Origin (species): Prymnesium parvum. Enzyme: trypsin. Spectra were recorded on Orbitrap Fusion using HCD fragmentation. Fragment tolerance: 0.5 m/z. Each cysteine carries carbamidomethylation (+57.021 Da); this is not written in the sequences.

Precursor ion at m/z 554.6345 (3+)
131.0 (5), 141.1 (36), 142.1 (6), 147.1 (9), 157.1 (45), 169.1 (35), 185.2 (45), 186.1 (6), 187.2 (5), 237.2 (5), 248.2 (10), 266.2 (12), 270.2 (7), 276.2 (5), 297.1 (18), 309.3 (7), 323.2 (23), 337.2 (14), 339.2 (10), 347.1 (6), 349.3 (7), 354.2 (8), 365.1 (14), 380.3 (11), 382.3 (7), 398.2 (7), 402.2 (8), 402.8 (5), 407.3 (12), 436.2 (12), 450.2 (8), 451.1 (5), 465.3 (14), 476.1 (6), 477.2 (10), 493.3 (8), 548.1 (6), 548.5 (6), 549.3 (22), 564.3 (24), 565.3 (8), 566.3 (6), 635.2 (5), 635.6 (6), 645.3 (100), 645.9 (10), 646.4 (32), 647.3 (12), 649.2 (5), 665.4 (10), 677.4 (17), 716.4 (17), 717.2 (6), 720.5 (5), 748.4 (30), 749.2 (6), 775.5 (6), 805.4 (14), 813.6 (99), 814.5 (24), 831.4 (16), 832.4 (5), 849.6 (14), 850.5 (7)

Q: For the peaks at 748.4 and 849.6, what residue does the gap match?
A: The step is 101.2; threonine (T) has residue mass 101.0 and matches it.

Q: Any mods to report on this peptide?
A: No modifications to list.

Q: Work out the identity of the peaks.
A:
y1 +K	147.1
y2 +T	248.2
y3 +T	349.3
y4 +Q	477.2
y6 +PA	645.3
y6 2+	323.2
y7 +A	716.4
y8 +P	813.6
y8 2+	407.3
b2 +LA	185.2
b5 +AGH	450.2
b6 +V	549.3
b7 +Q	677.4
b7 2+	339.2
b8 +A	748.4
b9 +T	849.6
a2	157.1
y10 2+ or y15 3+	493.3
y7 iso1	717.2
y8 iso1	814.5
b9 iso1	850.5

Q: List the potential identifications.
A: LAAGHVQATPAPAQTTK
Est. probability: 0.99

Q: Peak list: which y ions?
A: y1, y2, y3, y4, y6, y7 and y8.

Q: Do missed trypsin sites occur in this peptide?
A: Missed sites: 0.

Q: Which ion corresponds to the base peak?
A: What appears at m/z 645.3 is y6, namely the last 6 residues (PAQTTK), charge 1+.